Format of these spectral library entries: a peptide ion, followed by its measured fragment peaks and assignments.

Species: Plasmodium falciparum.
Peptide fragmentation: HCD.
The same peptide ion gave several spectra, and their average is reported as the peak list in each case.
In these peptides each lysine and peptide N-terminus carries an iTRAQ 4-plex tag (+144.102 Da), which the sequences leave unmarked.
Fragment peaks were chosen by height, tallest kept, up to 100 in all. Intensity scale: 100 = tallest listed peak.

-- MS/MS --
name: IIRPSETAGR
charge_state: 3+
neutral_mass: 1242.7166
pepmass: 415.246
550.316;100
717.355;44 y(7)
145.109;44 whole tag
291.217;42
493.774;42 y(9)^2
404.227;40 y(4)
175.120;32 y(1)
510.354;29 b(3)-NH3
158.093;24 y(1)-NH3
620.302;20 y(6)
303.179;16 y(3)
533.269;16 y(5)
253.167;15
258.194;14 b(1)
546.302;13
471.281;12 b(7)^2
406.760;12
420.758;9 b(6)^2
457.286;9
515.259;9 y(5)-H2O
383.278;9
535.311;8 b(9)^2
506.802;8 b(8)^2
428.719;7 y(8)-NH3^2
409.245;7 parent-H2O^3
348.239;7
195.158;6
528.299;6
404.300;6
462.277;5 b(7)-H2O^2
388.269;5
602.292;5 y(6)-H2O
395.565;5
840.505;5 b(6)
437.232;5 y(8)^2
378.250;5
209.157;4
699.344;4 y(7)-H2O
449.269;4
402.249;4
856.430;4 y(8)-NH3
696.405;4
700.335;3 y(7)-NH3
694.442;3 b(5)-NH3
897.525;3
How sure: confident, 99%

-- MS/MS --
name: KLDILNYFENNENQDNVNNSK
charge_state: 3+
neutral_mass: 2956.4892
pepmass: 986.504
493.311;100 b(6)^2
323.206;91 b(3)^2
645.409;88 b(3)
136.073;56 immonium Y
606.325;54 y(4)
291.209;51 y(1)
378.241;48 y(2)
758.493;36 b(4)
379.748;28 b(4)^2
574.842;27 b(7)^2
492.280;27 y(3)
436.289;26 b(5)^2
145.105;23 whole tag
871.577;22 b(5)
819.435;18 y(6)
663.312;18
705.393;15 y(5)
589.298;15 y(4)-NH3
226.078;14 internal-EN-H2O
560.845;14
934.462;14 y(7)
229.089;13 internal-NN
244.088;13 internal-EN
1148.682;13 b(7)
228.178;13
470.339;12
358.129;11 internal-ENN
341.103;11
283.138;9 internal-YF-CO
212.062;9
110.069;9
417.299;9 b(1)
530.382;8 b(2)
730.498;8 a(4)
323.093;8
277.113;8 internal-FE
492.810;8
422.292;8
250.113;8 internal-NY-CO
475.256;8 y(3)-NH3
522.260;7
340.119;7 internal-ENN-H2O
802.410;7 y(6)-NH3
371.271;7
552.331;7
184.068;7
228.130;7 internal-LN
243.104;6 internal-NQ
479.313;6
625.865;6
258.188;6
405.251;6
569.407;6
643.404;6
230.073;6 internal-DN
799.366;6
1120.687;6 a(7)
324.077;6
311.133;6 internal-YF
413.171;6
322.706;5
1045.495;5 y(8)-NH3
1076.545;5
917.436;5 y(7)-NH3
1176.563;5 y(9)
360.230;5 y(2)-H2O
322.205;5
278.107;5 internal-NY
688.368;5 y(5)-NH3
1159.538;4 y(9)-NH3
249.118;4 internal-FE-CO
183.145;4
519.293;4
617.294;4
227.062;4
127.084;4
572.271;4
175.115;4
425.175;4 internal-NYF
391.155;4 internal-FEN
1062.521;4 y(8)
216.094;4 internal-EN-CO
181.057;4
757.498;4
712.897;3 b(9)^2
547.409;3
843.584;3 a(5)
308.167;3
1295.751;3 b(8)
452.133;3
984.619;3
474.274;3 y(3)-H2O
566.176;3
198.083;3
132.074;3
866.409;3
648.375;3 b(8)^2
502.388;3 a(2)
458.229;3
295.098;3
How sure: confident, 99%